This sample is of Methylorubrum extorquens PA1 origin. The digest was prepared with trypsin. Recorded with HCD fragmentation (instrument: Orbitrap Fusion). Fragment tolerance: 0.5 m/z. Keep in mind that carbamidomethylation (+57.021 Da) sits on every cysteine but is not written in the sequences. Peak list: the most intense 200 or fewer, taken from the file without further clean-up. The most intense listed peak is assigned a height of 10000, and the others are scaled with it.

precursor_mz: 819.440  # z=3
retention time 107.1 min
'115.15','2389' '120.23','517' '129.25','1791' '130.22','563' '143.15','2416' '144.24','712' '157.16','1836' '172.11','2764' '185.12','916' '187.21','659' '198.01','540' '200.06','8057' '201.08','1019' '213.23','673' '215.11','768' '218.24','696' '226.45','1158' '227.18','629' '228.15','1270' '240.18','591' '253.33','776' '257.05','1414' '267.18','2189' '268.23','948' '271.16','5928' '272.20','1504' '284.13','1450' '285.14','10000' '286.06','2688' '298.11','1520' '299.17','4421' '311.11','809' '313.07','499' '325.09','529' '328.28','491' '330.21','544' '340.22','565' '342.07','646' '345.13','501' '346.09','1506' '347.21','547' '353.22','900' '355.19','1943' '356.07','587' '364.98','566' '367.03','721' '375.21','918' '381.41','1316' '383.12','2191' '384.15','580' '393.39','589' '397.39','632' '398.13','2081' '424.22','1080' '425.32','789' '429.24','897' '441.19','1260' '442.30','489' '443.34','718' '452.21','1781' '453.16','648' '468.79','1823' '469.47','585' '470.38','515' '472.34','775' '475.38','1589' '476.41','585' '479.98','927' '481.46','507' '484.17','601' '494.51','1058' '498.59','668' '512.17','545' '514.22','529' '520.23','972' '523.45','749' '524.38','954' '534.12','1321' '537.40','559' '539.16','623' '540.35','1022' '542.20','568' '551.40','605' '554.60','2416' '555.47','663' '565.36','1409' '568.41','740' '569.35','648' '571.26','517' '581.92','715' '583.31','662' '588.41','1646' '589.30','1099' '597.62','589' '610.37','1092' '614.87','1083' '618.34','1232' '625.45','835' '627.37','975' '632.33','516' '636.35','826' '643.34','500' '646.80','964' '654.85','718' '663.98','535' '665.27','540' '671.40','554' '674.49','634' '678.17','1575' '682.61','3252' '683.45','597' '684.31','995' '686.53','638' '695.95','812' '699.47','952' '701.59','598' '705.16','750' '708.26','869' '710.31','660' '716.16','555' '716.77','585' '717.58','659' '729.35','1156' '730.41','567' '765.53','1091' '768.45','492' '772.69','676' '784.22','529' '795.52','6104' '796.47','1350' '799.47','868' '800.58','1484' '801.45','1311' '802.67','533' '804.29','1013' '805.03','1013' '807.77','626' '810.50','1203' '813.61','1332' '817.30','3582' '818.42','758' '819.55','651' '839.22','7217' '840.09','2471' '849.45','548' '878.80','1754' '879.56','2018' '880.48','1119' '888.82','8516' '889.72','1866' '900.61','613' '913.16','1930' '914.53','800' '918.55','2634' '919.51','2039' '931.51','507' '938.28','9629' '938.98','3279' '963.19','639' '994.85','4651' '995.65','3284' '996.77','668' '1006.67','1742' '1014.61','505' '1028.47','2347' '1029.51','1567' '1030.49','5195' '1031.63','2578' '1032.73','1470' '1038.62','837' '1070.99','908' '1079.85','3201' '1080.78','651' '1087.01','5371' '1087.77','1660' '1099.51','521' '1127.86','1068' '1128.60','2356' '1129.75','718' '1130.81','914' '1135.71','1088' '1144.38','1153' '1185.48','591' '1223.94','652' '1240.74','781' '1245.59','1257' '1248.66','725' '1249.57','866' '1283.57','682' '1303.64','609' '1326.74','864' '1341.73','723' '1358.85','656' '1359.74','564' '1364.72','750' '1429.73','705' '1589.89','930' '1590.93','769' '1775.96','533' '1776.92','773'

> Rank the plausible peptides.
NGILAIVVSPEDLEKLFQDAER
Certainty: 99%

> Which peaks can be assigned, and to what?
157.16 -> y1-H2O, 172.11 -> b2, 267.18 -> b3-H2O, 285.14 -> b3, 375.21 -> y3, 398.13 -> b4, 452.21 -> b5-NH3, 453.16 -> b5-NH3 isotope, 565.36 -> b6-NH3, 618.34 -> y5, 682.61 -> y11++, 765.53 -> y6, 795.52 -> y13++, 813.61 -> p-H2O+++, 839.22 -> y14++, 888.82 -> y15++, 938.28 -> y16++, 994.85 -> y17++, 1006.67 -> y8, 1030.49 -> y18++, 1087.01 -> y19++, 1135.71 -> y9, 1248.66 -> y10, 1589.89 -> y13, 1590.93 -> y13 isotope, 1775.96 -> y15

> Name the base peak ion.
The peak at m/z 285.14 is b3: the first 3 residues (NGI), charge 1+.

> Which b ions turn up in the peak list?
b2, b3 and b4.

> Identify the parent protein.
3-isopropylmalate dehydratase small subunit (leuD, A9VZG4), residues 114 to 135.

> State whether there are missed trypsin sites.
Yes: after K15 (1 in all).